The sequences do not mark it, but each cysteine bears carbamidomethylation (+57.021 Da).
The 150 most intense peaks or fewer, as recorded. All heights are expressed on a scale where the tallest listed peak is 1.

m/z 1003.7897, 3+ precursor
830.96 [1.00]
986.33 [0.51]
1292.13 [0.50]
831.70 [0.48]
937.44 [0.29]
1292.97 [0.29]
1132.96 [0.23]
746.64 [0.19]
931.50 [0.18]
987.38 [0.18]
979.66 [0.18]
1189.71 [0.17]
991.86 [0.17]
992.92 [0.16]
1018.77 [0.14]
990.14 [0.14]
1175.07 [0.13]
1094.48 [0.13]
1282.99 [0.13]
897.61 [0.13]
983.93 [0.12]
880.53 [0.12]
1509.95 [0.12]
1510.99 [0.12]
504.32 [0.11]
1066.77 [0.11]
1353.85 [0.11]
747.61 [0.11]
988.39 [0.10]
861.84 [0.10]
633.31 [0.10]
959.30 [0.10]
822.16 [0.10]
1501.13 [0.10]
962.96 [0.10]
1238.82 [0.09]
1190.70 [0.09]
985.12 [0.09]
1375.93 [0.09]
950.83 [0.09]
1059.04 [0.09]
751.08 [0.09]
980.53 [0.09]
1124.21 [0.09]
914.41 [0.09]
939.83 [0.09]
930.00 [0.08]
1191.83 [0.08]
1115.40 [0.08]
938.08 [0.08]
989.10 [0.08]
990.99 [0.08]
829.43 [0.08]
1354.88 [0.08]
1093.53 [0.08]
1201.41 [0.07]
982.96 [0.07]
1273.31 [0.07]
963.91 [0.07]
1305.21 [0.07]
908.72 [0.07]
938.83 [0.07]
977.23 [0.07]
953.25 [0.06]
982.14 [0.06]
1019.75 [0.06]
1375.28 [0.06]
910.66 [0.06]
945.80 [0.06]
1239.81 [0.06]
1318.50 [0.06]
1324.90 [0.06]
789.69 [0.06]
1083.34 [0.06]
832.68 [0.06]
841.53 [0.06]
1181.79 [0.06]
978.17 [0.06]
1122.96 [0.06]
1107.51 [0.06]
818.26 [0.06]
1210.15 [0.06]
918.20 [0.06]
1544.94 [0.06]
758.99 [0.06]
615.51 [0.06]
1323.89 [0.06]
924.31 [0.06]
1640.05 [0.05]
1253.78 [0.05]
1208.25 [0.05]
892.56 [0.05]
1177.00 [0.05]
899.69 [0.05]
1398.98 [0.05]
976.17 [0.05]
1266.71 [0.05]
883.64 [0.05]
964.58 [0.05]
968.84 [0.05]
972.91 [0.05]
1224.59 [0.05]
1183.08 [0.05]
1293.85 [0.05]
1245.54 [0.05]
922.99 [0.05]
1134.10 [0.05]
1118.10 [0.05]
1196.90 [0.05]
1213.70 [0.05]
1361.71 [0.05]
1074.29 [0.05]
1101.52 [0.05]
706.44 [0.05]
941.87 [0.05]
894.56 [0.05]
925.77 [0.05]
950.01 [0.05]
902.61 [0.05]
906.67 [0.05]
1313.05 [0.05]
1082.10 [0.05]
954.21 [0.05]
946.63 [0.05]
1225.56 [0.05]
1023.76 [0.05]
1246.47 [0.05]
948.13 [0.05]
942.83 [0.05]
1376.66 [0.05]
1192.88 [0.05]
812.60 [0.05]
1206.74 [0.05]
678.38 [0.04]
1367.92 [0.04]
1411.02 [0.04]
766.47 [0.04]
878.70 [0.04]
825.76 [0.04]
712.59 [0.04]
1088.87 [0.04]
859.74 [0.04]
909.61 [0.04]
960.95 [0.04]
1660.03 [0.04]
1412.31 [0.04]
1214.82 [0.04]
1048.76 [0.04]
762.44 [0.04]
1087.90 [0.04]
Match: QFVSTW[+31.9898]LGNEDTVFDGYSNALEGWNK
Estimated confidence: doubtful
Neutral mass: 3008.347 Da
Fragment ions: 1132.96 [b20(2+)] | 746.64 [y6] | 931.50 [y8] | 1018.77 [y9] | 1509.95 [b13] | 1510.99 [b13 M+1] | 504.32 [y4] | 1353.85 [y12] | 747.61 [y6 M+1] | 633.31 [y5] | 1238.82 [y11] | 751.08 [y13(2+)] | 1115.40 [y20(2+)] | 1354.88 [y12 M+1] | 1019.75 [y9 M+1] | 1239.81 [y11 M+1] | 1181.79 [y10] | 894.56 [b7]

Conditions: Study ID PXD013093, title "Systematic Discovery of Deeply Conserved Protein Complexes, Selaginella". Taxon: Selaginella moellendorffii. The protease here was trypsin. Tandem mass spectra were obtained on Orbitrap Fusion Lumos. Fragment tolerance: 0.5 m/z.